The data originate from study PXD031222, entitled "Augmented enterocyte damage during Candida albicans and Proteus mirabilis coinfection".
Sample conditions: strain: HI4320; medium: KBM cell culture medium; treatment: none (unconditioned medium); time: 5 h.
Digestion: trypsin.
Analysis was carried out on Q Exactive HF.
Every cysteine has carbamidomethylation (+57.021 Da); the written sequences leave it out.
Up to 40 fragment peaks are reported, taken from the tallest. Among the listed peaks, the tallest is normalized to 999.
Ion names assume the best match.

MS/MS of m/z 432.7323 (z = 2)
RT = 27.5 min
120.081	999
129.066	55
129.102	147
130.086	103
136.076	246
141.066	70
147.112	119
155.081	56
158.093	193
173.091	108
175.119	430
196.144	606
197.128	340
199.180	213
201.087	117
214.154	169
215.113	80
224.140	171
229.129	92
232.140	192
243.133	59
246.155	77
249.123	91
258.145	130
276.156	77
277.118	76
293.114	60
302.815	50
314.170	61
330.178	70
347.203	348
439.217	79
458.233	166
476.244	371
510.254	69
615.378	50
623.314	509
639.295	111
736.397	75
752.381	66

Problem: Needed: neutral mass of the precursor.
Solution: It comes to 863.450 Da, via (m/z − 1.00728) × 2.

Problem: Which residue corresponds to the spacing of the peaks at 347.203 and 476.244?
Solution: Observed difference: 129.041. Matching residue: glutamate (E). Residue mass: 129.043.

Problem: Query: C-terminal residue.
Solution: Arginine (R).

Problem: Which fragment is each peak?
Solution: 175.119 y_1 | 246.155 y_2 | 347.203 y_3 | 476.244 y_4 | 623.314 y_5 | 736.397 y_6 | 158.093 y_1-NH3 | 229.129 y_2-NH3 | 330.178 y_3-NH3 | 458.233 y_4-H2O | 224.140 b_2-H2O | 214.154 a_2 | 155.081 TA-H2O internal | 173.091 TA internal | 249.123 FE-CO internal | 277.118 FE internal | 120.081 Imm-F

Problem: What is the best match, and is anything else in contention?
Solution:
  QLFETAR [99%]
Likely co-fragmented peptide: LLEAYEK (2+), giving 147.112 y_1 | 276.156 y_2 | 439.217 y_3 | 510.254 y_4 | 639.295 y_5 | 752.381 y_6